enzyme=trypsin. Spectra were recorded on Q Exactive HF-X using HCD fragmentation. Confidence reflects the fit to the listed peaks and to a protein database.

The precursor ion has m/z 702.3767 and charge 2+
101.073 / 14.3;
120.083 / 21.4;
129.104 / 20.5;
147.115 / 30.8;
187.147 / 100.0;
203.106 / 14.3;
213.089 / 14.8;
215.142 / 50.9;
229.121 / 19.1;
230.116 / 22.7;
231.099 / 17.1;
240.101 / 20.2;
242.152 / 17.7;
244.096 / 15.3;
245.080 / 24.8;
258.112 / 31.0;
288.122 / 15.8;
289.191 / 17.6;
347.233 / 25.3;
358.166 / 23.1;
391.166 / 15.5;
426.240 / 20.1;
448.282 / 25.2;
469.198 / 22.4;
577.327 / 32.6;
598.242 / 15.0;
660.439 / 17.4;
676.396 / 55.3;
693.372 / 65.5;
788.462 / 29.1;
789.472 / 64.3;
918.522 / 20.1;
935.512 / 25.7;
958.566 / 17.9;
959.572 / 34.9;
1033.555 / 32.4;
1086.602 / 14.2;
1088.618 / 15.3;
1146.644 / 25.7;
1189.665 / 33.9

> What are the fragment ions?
[(147.12, "y1"), (347.23, "y3"), (448.28, "y4"), (577.33, "y5"), (676.40, "y6"), (918.52, "y8"), (1033.56, "y9"), (1146.64, "y10"), (258.11, "b2"), (129.10, "y1-18"), (240.10, "b2-18"), (469.20, "b4-17"), (598.24, "b5-17"), (101.07, "a1"), (230.12, "a2"), (693.37, "parent-18(2+)"), (203.11, "int. ET-28"), (213.09, "int. ET-18"), (229.12, "int. LD"), (231.10, "int. ET"), (245.08, "int. DE"), (358.17, "int. ELD")]

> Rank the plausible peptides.
QELDEIVETSLK - firm, 99%

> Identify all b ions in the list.
b2.